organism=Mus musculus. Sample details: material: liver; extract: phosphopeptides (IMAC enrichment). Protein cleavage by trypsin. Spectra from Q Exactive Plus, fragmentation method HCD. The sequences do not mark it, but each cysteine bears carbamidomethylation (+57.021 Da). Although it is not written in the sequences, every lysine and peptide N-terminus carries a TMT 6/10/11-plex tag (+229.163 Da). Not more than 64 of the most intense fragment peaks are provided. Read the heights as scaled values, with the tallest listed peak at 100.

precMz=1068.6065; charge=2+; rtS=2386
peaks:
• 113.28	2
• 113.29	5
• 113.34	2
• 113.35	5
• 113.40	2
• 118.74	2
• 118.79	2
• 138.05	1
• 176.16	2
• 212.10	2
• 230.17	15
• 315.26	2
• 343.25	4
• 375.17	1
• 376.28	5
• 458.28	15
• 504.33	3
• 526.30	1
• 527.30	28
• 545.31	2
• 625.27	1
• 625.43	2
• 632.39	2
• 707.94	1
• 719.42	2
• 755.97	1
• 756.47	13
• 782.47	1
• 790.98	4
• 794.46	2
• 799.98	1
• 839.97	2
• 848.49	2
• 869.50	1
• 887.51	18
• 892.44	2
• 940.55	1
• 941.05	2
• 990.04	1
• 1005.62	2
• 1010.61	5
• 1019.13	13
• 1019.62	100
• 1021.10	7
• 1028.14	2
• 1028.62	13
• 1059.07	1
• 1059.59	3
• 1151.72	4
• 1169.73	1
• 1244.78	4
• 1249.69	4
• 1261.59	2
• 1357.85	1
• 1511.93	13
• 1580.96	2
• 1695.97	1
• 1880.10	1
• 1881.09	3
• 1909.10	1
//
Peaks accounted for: 376.28 is y1 +K; 504.33 is y2 +Q; 632.39 is y3 +Q; 719.42 is y4 +S; 887.51 is y6 +PA; 1244.78 is y7 +K; 1357.85 is y8 +L; 707.94 is y9^2+ +G; 1511.93 is y10 +P; 756.47 is y10^2+; 839.97 is y11^2+ +S(ph); 343.25 is b1 +I; 458.28 is b2 +D; 625.27 is b3 +S(ph); 892.44 is b6 +PGL; 1249.69 is b7 +K; 869.50 is y6-H2O; 1580.96 is y11-H3PO4; 790.98 is y11-H3PO4^2+; 1695.97 is y12-H3PO4; 848.49 is y12-H3PO4^2+; 527.30 is b3-H3PO4; 794.46 is b6-H3PO4; 1151.72 is b7-H3PO4; 315.26 is a1; 1019.62 is precursor-H3PO4^2+; 1059.59 is precursor-H2O^2+; 230.17 is cleaved tag
Likeliest peptide: IDS(ph)PGLKPASQQK (prob. 99%)
Mods: phosphorylation on S3; Molecular formula: C83[13C]12H162N20[15N]3O29P; Matched intensity: 74%; Taxon: Mus musculus; Measured neutral mass: 2135.198 Da; Order taken from the database: P8-A9